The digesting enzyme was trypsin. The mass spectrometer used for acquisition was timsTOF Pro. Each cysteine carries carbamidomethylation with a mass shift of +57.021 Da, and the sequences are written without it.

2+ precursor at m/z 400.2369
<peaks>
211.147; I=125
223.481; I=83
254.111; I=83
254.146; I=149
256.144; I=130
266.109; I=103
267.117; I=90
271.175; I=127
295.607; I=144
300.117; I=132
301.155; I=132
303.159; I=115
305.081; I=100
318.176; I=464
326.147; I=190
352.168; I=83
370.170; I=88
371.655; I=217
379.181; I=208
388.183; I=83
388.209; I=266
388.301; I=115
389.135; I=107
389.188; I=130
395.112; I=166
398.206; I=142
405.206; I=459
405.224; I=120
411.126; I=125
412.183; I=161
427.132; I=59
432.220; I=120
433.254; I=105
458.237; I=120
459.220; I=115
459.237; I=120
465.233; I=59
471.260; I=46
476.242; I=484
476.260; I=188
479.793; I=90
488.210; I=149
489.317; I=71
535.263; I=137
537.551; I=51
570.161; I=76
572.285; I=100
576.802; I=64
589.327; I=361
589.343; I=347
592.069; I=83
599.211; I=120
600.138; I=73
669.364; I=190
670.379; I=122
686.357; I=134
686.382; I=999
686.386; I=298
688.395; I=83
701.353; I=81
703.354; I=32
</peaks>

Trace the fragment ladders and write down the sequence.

With a charge of 2+, the precursor at m/z 400.2369 amounts to 798.459 Da as a neutral molecule.

We read the y series from the C-terminus, starting from water plus a proton (19.018):
y(n) 318.176: +299.158 = possibly L/I + W (order not shown)
y(n) 405.206: +87.030 = S
y(n) 476.242: +71.036 = A
y(n) 589.327: +113.085 = L/I
y(n) 686.382: +97.055 = P
Delta (MH+ - last y): 113.08 = L/I

The steps fix LPLAS[299.158 Da], where a mass stands for residues that they leave open. I and L are not distinguished.

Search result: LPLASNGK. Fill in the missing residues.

299.158: NGK, 299.159 by calculation
Total: 798.460 Da calculated, 798.459 Da from the precursor.

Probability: 99%
Fragment annotation: 211.147 is b2 | 301.155 is y3-17 | 318.176 is y3 | 388.183 is y4-17 | 405.206 is y4 | 458.237 is y5-18 | 459.220 is y5-17 | 476.242 is y5 | 589.327 is y6 | 669.364 is y7-17 | 686.382 is y7